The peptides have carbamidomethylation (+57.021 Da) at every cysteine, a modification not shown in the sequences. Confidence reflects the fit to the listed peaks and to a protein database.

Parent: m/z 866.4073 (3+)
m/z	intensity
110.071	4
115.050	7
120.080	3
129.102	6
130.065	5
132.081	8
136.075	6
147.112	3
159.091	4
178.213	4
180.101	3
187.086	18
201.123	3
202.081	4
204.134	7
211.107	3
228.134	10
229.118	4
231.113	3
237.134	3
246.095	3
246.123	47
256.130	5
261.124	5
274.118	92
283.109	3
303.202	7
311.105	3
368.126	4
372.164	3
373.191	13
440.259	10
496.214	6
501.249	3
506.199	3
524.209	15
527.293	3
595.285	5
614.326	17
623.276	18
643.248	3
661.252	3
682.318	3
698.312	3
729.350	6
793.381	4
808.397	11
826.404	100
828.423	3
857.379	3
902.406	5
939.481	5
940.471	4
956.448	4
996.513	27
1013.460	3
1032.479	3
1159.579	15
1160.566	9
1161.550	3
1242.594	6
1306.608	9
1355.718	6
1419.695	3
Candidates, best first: {"SWVQFNSNSQLM[Oxidation]YGLPDSSHVGK": 0.99}
Formula: C114H169N31O37S | Monoisotopic mass: 2596.2016 Da | Error: -0.6 ppm | Cleavages seen: 16 of 22 | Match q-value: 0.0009 | Observed mass: 2596.200 Da | Residues whose order the peaks leave open: S1-W2, F5-Q10
Annotation: 110.071: imm H | 120.080: imm F | 129.102: y1-H2O | 136.075: imm Y | 147.112: y1 | 159.091: imm W | 202.081: int. NS | 204.134: y2 | 228.134: int. VQ | 237.134: int. HV | 246.123: a2 | 274.118: b2 | 283.109: int. M[Oxidation]Y-CO | 303.202: y3 | 311.105: int. M[Oxidation]Y | 368.126: int. M[Oxidation]YG | 373.191: b3 | 440.259: y4 | 501.249: b4 | 524.209: int. PDSSH | 527.293: y5 | 614.326: y6 | 623.276: int. PDSSHV | 729.350: y7 | 808.397: y8-H2O | 826.404: y8 | 939.481: y9 | 996.513: y10 | 1159.579: y11 | 1306.608: y12 | 1419.695: y13

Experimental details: Enzymatic digestion was performed using trypsin. Recorded on Orbitrap Fusion Lumos.